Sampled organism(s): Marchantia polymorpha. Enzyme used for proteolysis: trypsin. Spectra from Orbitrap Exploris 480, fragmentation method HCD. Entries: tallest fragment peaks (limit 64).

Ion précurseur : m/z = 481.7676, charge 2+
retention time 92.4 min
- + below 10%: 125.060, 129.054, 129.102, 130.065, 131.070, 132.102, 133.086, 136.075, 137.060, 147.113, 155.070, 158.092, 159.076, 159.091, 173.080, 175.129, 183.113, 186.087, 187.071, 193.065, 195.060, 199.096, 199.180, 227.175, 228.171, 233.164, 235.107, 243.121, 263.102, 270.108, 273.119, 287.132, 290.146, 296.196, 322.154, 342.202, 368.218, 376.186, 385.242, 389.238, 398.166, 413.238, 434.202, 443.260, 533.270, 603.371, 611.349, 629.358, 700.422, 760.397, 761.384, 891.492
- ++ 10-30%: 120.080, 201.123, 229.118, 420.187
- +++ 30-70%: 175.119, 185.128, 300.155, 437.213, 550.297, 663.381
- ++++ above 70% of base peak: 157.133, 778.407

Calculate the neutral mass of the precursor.
That works out to 961.521 Da: (m/z − 1.00728) × 2.

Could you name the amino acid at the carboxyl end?
Arginine, symbol R.

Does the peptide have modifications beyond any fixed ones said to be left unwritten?
No, there is none to report.

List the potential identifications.
ALDLIFDR [almost certain, 99%]

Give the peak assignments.
Imm-F 120.080 | a2 157.133 | y1-17 158.092 | y1 175.119 | b2 185.128 | int. LI-28 199.180 | int. LD-28 201.123 | int. LI 227.175 | int. LD 229.118 | int. FD-28 235.107 | int. FD 263.102 | y2-17 273.119 | y2 290.146 | b3 300.155 | int. LDL 342.202 | int. IFD 376.186 | a4 385.242 | b4 413.238 | y3-17 420.187 | y3 437.213 | y4-17 533.270 | y4 550.297 | y5 663.381 | y6-18 760.397 | y6-17 761.384 | y6 778.407 | y7 891.492